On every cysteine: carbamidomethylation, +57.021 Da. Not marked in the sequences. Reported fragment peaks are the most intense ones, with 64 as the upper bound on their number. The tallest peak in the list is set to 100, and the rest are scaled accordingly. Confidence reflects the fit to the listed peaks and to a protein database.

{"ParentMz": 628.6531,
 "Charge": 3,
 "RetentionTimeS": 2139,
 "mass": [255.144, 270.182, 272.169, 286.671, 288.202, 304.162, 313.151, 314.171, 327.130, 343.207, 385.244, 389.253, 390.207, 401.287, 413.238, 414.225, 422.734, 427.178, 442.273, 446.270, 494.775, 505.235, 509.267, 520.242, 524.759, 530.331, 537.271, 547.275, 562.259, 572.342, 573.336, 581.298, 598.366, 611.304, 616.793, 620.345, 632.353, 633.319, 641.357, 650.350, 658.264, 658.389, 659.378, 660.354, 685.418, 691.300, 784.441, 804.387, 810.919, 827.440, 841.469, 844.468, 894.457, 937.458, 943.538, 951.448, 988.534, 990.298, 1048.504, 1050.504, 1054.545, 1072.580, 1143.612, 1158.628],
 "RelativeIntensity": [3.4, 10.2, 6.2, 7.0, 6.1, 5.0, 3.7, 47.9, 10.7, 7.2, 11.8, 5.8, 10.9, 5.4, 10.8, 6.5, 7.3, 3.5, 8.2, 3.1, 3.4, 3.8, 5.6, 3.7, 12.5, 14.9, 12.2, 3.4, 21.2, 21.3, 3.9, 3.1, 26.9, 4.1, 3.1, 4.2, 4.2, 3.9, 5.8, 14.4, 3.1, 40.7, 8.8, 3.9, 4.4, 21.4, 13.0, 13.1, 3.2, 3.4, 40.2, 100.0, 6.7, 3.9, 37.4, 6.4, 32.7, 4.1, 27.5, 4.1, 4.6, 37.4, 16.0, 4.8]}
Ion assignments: 390.21: y4, 505.24: y5, 524.76: y10(2+), 562.26: y6, 581.30: y11(2+), 691.30: y7, 804.39: y8, 951.45: y9, 1048.50: y10
Rank 1: SVPDNPIIPFIEGDGTGR - 0.90
Formula: C83H130N22O28; Calculated mass: 1882.9425 Da; Mass error: -2.7 ppm; Intensity explained: 15%; Protein: Isocitrate dehydrogenase [NADP] (icd, Q1D6J3); Taxon: Myxococcus xanthus; Observed mass: 1882.937 Da; Residues the ladder does not order: S1-I7, G15-R18

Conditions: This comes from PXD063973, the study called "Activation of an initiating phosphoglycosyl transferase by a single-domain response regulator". Organism of origin: Myxococcus xanthus DK 1622. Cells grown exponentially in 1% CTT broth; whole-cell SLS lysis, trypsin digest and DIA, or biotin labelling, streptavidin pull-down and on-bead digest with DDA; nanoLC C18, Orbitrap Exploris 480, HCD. The sample: strain: DK1622 background; material: cells. Cleavage enzyme: trypsin. Acquired on Orbitrap Exploris 480 with HCD.